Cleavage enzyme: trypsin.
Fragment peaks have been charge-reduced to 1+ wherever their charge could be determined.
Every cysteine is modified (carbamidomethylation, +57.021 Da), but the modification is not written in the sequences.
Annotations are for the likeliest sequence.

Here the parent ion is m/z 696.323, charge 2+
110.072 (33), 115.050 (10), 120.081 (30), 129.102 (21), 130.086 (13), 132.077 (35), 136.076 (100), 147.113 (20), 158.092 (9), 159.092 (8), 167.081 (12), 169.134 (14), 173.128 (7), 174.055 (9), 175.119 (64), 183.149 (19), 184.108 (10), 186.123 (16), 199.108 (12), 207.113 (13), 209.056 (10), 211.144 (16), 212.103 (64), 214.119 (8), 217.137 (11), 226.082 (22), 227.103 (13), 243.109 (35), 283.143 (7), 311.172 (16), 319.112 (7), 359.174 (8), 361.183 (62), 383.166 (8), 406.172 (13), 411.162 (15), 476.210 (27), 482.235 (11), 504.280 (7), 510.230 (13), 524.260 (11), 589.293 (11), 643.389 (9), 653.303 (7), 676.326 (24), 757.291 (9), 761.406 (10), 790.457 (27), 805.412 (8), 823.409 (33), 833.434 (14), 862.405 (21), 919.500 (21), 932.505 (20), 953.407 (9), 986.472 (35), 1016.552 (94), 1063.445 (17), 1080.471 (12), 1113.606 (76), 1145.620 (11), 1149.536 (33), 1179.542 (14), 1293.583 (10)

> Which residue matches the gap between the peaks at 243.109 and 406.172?
Spacing 163.063 -> tyrosine (Y), residue mass 163.063.

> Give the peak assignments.
y(1)+ = 175.119, y(3)+ = 524.260, y(4)+ = 653.303, y(6)+ = 823.409, y(7)+ = 986.472, y(8)+ = 1149.536, b(2)+ = 243.109, b(3)+ = 406.172, y(1)-NH3+ = 158.092, b(2)-NH3+ = 226.082, Imm-Y = 136.076, Imm-W = 159.092

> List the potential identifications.
1) NQYYGLEWYR - 99%

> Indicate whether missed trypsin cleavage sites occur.
No.

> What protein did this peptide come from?
Glycogen debranching enzyme (LOC118281552, A0A9R0F1D8, Spodoptera frugiperda), residues 133 to 142 (other genes whose proteins hold it: 2).

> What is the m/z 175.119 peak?
Peak m/z 175.119 -> y(1)+: the last residue (R), charge 1+.